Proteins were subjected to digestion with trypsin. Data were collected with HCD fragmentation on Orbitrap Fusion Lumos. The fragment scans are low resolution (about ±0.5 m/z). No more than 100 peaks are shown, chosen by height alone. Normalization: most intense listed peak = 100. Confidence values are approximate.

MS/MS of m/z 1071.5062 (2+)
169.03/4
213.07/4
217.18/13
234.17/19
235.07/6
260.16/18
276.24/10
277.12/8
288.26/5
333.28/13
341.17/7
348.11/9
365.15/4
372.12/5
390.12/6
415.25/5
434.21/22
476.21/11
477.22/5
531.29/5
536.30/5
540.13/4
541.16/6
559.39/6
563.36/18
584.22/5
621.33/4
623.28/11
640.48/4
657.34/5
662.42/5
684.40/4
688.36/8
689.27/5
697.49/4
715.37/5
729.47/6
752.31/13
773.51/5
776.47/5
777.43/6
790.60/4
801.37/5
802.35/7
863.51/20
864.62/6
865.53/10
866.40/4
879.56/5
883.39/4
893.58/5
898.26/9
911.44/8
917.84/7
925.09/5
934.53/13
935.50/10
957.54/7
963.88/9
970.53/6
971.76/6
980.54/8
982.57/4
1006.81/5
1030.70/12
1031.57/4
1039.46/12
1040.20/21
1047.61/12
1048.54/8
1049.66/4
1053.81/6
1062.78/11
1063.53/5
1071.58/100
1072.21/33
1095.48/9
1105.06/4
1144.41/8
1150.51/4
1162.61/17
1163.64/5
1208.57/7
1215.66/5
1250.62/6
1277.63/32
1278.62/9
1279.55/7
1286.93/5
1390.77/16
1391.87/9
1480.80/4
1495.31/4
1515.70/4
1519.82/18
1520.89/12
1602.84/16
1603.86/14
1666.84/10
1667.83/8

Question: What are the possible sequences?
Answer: {"SEMKM(+15.99)EIDDLASNVETVSK": "high"}

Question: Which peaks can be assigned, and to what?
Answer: y12 at 1277.63; y4 at 434.21; y8 at 863.51; y2 at 234.17; y14 at 1519.82; y5 at 563.36; y11 at 1162.61; y13 at 1390.77; b2 at 217.18; y9 at 934.53; y3 at 333.28; b6 at 752.31; y14 M+1 at 1520.89; y10 at 1047.61; b5 at 623.28; b4 at 476.21; precursor-18^2 at 1062.78; b7 at 865.53; y15 at 1666.84; y9 M+1 at 935.50; b3 at 348.11; y13 M+1 at 1391.87; b9 at 1095.48; y16^2 at 898.26; y12 M+1 at 1278.62; b8 at 980.54; y10 M+1 at 1048.54; y15 M+1 at 1667.83; b10 at 1208.57; y8 M+1 at 864.62; y7 at 776.47; y6 at 662.42; y11 M+1 at 1163.64; b11^2 at 640.48; b7 M+1 at 866.40; b13 at 1480.80

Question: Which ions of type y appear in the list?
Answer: y2, y3, y4, y5, y6, y7, y8, y9, y10, y11, y12, y13, y14, y15 and y16.

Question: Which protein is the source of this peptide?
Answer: Myosin-2 (MYH2, Q9UKX2), residues 1228 to 1246.